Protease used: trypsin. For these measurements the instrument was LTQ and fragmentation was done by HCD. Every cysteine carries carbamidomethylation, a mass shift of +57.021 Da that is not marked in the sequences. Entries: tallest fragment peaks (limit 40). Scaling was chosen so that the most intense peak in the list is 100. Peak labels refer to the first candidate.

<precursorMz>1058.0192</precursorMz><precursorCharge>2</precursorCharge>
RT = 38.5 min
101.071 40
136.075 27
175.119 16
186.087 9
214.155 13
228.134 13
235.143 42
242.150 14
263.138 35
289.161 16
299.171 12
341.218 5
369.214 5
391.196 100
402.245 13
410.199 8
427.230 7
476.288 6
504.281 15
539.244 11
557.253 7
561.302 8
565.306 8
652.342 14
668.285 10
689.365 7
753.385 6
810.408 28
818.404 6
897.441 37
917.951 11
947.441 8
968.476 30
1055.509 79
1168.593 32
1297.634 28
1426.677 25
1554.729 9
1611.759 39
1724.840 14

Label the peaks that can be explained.
175.119 = y1, 289.161 = y2, 402.245 = y3, 565.306 = y4, 652.342 = y5, 753.385 = y6, 810.408 = y7, 897.441 = y8, 968.476 = y9, 1055.509 = y10, 1168.593 = y11, 1297.634 = y12, 1426.677 = y13, 1554.729 = y14, 1611.759 = y15, 1724.840 = y16, 263.138 = b2, 391.196 = b3, 504.281 = b4, 561.302 = b5, 689.365 = b6, 818.404 = b7, 947.441 = b8, 917.951 = y17-H2O 2+, 235.143 = a2, 476.288 = a4, 186.087 = internal GQ, 214.155 = internal QL-CO, 228.134 = internal VQ, 242.150 = internal QL, 299.171 = internal QLG, 341.218 = internal VQL, 427.230 = internal QLGQ, 101.071 = imm. Q, 136.075 = imm. Y

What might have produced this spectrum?
YVQLGQEEISASGTSYLNR
Estimated confidence: near certain